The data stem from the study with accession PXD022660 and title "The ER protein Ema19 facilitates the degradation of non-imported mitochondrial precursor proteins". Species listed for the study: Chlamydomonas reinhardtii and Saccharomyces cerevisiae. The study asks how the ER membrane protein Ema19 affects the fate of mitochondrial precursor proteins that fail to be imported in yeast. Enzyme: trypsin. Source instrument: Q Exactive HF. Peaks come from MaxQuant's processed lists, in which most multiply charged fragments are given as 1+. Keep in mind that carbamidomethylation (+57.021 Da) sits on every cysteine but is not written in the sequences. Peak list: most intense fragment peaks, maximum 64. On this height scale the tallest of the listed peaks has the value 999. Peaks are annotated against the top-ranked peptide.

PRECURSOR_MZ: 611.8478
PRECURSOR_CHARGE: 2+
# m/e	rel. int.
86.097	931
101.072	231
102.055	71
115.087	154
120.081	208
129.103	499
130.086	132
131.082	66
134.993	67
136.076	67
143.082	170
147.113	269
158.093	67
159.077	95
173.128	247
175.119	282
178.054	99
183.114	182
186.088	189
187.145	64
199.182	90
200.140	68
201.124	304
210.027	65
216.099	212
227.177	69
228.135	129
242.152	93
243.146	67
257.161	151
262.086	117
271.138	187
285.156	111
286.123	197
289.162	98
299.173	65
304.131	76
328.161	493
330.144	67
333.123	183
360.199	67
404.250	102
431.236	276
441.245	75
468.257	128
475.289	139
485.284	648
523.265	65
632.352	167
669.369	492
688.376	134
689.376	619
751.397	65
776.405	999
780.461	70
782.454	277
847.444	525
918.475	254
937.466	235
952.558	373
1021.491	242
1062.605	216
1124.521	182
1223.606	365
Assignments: 147.113 [y1 +K], 404.250 [y4 +SAV], 475.289 [y5 +A], 669.369 [y7 +GH], 782.454 [y8 +I], 952.558 [y10 +GL], 143.082 [b1 +[+43.0058]-V], 271.138 [b2 +Q], 328.161 [b3 +G], 441.245 [b4 +L], 129.103 [y1-H2O], 130.086 [y1-NH3], 1062.605 [y11-H2O], 115.087 [a1], 243.146 [a2], 299.173 [int. QGL], 86.097 [immonium L/I], 101.072 [immonium Q]
Peptide: [+43.0058]-VQGLIGHASAVK
Posterior probability: 85%
Alternatives: other (15%)
Intensity explained: 36%
Source protein: Protein transport protein SEC23 (SEC23, P15303)
Residues: 414-425
Measured neutral mass: 1221.681 Da
Order not fixed by the main ion series: G6-H7, S9-V11